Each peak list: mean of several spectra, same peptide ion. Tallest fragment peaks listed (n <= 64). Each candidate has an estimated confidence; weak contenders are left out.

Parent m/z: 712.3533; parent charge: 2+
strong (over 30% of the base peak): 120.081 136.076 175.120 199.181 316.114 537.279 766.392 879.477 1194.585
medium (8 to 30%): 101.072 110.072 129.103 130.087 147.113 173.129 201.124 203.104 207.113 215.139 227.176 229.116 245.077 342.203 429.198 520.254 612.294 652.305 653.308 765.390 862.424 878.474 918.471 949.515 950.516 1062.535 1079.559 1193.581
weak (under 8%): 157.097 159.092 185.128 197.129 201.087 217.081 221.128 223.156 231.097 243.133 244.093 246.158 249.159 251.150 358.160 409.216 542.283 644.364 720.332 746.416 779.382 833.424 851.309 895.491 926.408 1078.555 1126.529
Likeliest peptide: ISPSLM[Oxidation]C[Carbamidomethyl]MDLLK
Reliability: 0.85
Other contenders: other (0.15)
Mods: oxidation on M6 and carbamidomethylation on C7; Matched intensity: 12%; Cleavages seen: 6 of 11; Organism: Escherichia coli; Order not fixed by the main ion series: I1-S2, C7-L11
Ions assigned: 129.103 is y1-H2O | 130.087 is y1-NH3 | 147.113 is y1 | 173.129 is a2 | 201.124 is b2 | 520.254 is y8^2 | 612.294 is y10^2 | 779.382 is y6 | 862.424 is y7-CH4SO | 926.408 is y7 | 1062.535 is y9-CH4SO | 1126.529 is y9

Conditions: Source species: Escherichia coli. Fragmentation = HCD.